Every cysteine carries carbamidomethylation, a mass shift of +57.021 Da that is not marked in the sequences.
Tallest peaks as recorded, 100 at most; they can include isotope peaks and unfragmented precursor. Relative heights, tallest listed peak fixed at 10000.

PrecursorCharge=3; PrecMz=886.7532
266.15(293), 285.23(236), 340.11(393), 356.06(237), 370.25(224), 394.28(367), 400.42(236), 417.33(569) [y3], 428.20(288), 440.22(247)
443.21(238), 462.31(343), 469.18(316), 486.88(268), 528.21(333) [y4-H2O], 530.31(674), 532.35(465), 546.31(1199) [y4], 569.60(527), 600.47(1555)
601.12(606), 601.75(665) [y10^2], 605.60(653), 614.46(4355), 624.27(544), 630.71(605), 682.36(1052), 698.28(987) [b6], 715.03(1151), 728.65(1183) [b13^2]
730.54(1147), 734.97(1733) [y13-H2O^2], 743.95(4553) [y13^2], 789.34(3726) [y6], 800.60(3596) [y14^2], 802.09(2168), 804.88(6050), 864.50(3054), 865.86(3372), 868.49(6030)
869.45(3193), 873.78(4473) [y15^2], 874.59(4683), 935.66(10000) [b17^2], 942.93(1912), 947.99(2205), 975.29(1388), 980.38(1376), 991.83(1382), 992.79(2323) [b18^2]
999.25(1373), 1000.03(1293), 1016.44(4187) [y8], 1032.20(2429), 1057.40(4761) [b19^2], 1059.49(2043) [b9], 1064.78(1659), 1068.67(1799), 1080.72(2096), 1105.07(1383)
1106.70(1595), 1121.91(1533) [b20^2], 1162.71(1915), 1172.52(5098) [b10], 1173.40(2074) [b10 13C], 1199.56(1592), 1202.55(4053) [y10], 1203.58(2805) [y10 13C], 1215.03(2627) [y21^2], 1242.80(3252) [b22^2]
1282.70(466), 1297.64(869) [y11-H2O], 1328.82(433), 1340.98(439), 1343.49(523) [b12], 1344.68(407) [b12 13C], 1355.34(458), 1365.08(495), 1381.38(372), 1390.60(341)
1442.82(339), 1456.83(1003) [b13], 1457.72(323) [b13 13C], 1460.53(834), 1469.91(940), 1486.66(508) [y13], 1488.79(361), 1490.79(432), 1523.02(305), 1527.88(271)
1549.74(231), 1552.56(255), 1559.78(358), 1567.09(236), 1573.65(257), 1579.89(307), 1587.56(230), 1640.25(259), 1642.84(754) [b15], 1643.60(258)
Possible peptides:
1. DNPPCNTLFIGNLGENINEEELR: firm
Elemental formula: C112H176N32O41S | Monoisotopic mass: 2657.2391 Da | Explained intensity: 47% | Residues the ladder does not order: D1-N2, P3-N6, T7-L8, G11-N12, G14-E15, N16-I17, E21-L22

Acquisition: Species of origin: Arabidopsis thaliana. Proteolysis was carried out with trypsin. Source instrument: LTQ Orbitrap Velos. Low-resolution MS/MS; allow 0.5 m/z on fragment masses.